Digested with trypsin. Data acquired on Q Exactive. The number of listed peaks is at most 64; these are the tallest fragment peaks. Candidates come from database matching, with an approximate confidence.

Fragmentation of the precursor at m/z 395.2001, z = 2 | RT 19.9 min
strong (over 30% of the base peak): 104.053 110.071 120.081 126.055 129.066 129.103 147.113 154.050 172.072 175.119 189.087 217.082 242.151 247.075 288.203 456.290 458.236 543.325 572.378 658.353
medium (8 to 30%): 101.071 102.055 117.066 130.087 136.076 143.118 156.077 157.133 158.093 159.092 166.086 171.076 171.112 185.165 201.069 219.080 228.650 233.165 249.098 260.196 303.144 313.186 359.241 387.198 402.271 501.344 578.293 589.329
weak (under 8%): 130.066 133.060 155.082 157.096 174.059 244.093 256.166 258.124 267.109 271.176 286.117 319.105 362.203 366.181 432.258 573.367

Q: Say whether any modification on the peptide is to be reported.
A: None.

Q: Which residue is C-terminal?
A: Arginine, R.

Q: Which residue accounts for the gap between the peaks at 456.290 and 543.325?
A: The gap comes to 87.035. The residue that fits is serine (S), residue mass 87.032.

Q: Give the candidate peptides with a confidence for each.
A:
1. MDSPAIR (prob. 0.99)

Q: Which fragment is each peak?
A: 104.053 = Imm-M | 158.093 = y1-NH3 | 175.119 = y1 | 219.080 = a2 | 228.650 = y4++ | 247.075 = b2 | 271.176 = y2-NH3 | 288.203 = y2 | 359.241 = y3 | 456.290 = y4 | 543.325 = y5 | 658.353 = y6

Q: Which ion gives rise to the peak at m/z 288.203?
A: At m/z 288.203: y2, corresponding to the last 2 residues (IR), charge 1+.

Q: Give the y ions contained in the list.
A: y1, y2, y3, y4, y5 and y6.

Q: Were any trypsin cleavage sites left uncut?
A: No missed sites.